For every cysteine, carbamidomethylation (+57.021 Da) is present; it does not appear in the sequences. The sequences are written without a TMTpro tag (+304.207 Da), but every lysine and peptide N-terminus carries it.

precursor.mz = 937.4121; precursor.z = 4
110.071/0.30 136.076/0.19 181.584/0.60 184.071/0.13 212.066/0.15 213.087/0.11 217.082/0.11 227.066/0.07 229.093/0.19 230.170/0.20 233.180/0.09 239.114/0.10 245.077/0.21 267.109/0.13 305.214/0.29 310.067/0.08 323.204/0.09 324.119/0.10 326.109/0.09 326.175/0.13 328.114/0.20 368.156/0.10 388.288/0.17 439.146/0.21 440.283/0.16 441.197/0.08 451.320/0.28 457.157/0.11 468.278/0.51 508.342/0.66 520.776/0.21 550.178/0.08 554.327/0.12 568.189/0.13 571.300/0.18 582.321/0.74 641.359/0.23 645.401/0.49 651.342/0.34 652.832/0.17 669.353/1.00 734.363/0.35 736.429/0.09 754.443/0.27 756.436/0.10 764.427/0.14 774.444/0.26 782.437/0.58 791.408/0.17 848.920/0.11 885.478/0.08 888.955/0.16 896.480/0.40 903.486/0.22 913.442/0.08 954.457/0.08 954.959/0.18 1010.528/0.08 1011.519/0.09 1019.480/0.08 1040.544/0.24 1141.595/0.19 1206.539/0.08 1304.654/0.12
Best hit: YNSLNNNDEDEET[Phospho]EDIYYTHEEHGK
Conf.: near certain
Modifications: phosphorylation on T13 | Chemical formula: C144[13C]14H231N36[15N]4O63P | Monoisotopic mass: 3745.6190 Da | Matched intensity: 73% | Backbone bonds with an ion: 15 of 24 | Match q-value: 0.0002 | Organism: Plasmodium falciparum | Measured neutral mass: 3745.619 Da | Order not shown by the fragments: N7-I16
Explained peaks: 110.071 imm. H, 136.076 imm. Y, 217.082 int(DE-CO), 227.066 int(DE-H2O), 229.093 int(NN), 239.114 int(TH), 245.077 int(DE), 267.109 int(HE), 305.214 tag ion, 323.204 y3++, 368.156 int(THE), 440.283 a1, 451.320 y1, 468.278 b1, 508.342 y2, 520.776 y6++, 554.327 a2, 571.300 y7++, 582.321 b2, 641.359 a3, 645.401 y3, 651.342 b3-H2O, 652.832 y8++, 669.353 b3, 734.363 y9++, 754.443 a4, 756.436 y4-H2O, 764.427 b4-H2O, 774.444 y4, 782.437 b4, 885.478 y5-H2O, 896.480 b5, 903.486 y5, 954.457 y13-H3PO4++, 1010.528 b6, 1040.544 y6, 1141.595 y7, 1304.654 y8

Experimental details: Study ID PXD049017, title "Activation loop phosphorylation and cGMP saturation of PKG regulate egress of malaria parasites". The material is from Plasmodium falciparum 3D7. Conditions of this sample: strain: 3D7; material: schizonts; treatment: compound 2 for 2 h then washout for 15 min; extract: phosphopeptides (SMOAC TiO2 and Fe-NTA), high pH reversed-phase fraction; tmt mix: PKG-GFP control, pkg T695A and pkg T695E lines (rapamycin treated), 3 biological x 2 technical replicates; fraction: 4. The peptides result from digestion with trypsin. Recorded with HCD fragmentation (instrument: Orbitrap Eclipse).